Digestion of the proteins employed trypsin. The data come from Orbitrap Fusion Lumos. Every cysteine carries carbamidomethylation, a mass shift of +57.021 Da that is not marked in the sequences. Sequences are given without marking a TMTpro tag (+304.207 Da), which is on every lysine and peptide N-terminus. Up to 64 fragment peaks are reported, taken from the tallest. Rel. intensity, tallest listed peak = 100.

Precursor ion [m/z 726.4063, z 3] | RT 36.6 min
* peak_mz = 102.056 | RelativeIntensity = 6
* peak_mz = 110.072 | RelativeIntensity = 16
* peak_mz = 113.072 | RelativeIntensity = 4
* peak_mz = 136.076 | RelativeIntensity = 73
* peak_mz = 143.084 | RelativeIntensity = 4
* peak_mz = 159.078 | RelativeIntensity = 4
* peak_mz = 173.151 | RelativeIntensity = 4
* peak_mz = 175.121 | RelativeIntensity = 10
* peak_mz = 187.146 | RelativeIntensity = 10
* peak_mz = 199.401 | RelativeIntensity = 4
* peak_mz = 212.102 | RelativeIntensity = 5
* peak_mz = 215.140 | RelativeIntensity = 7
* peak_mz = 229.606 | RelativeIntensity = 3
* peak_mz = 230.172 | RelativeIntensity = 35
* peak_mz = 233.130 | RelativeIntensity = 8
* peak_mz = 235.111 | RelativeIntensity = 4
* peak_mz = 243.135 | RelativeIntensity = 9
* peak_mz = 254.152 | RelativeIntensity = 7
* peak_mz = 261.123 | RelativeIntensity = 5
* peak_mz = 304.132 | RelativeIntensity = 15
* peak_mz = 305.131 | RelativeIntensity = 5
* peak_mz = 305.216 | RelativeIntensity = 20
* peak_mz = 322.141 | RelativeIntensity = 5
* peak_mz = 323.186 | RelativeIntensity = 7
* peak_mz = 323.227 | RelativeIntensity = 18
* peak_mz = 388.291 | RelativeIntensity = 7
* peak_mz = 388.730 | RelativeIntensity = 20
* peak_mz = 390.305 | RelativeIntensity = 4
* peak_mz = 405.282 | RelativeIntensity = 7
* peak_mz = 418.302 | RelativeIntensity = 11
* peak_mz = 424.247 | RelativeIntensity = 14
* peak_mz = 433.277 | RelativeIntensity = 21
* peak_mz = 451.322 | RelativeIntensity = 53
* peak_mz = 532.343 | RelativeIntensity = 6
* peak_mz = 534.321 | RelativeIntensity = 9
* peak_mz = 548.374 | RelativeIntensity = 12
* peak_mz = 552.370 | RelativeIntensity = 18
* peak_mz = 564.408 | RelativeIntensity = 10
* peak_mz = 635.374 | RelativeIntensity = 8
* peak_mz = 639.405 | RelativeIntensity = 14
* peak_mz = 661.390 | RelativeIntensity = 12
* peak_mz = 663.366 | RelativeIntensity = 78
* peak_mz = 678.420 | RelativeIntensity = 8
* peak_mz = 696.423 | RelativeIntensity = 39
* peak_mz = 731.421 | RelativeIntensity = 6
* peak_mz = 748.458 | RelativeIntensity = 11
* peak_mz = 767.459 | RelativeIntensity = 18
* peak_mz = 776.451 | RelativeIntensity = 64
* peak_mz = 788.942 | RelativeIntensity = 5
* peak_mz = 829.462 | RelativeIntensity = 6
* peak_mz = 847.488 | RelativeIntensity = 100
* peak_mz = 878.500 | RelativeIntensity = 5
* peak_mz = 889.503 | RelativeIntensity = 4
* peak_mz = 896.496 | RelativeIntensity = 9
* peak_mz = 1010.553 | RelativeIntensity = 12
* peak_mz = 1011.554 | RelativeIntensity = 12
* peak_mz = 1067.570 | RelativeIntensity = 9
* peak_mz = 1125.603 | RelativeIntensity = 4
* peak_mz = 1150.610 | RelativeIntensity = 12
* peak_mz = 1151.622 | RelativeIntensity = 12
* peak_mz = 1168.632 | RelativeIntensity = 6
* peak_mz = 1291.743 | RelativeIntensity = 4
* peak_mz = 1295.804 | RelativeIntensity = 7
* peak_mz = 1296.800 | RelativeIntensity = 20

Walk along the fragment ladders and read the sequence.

Neutral precursor mass: 2176.197 Da, from m/z 726.4063 at charge 3+.

y ladder, starting at 19.018 for water plus a proton, read from the C-terminus:
y1 451.322: +432.304 = K(+304.21)
y2 552.370: +101.048 = T
y3 639.405: +87.035 = S
y4 696.423: +57.018 = G
y5 767.459: +71.036 = A
y6 896.496: +129.037 = E
Subtract the last y ion from the whole peptide (MH+): 1280.71 = a stretch that the mass alone does not identify

b ions read from the N-terminal end; the starting point is a proton (1.007):
b1 433.277: +432.270 = Q with the terminal +304.21
b2 534.321: +101.044 = T
b3 663.366: +129.045 = E
b4 776.451: +113.085 = L/I
b5 847.488: +71.037 = A
b6 1010.553: +163.065 = Y
b7 1067.570: +57.017 = G
b8 1168.632: +101.062 = T

Given the precursor mass, the b ion at 1168.632 and the y ion at 896.496 break bonds that are 113.08 apart: L/I

QTEIAYGTLEAGSTK is the matched peptide, and its calculated mass is 2176.187 Da. The steps do not tell L from I, so the letters chosen there are not shown by the ladders.

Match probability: 99%
Assignments: 102.06 (immonium E) | 136.08 (immonium Y) | 159.08 (int GT) | 187.15 (int TL-CO) | 215.14 (int TL) | 235.11 (int AY) | 243.14 (int EI) | 304.13 (int YGT-H2O) | 305.22 (cleaved tag) | 322.14 (int YGT) | 405.28 (a1) | 433.28 (b1) | 451.32 (y1) | 534.32 (b2) | 552.37 (y2) | 635.37 (a3) | 639.41 (y3) | 663.37 (b3) | 678.42 (y4-H2O) | 696.42 (y4) | 748.46 (a4) | 767.46 (y5) | 776.45 (b4) | 847.49 (b5) | 878.50 (y6-H2O) | 896.50 (y6) | 1010.55 (b6) | 1011.55 (b6 isotope) | 1067.57 (b7) | 1150.61 (b8-H2O) | 1151.62 (b8-H2O isotope) | 1168.63 (b8)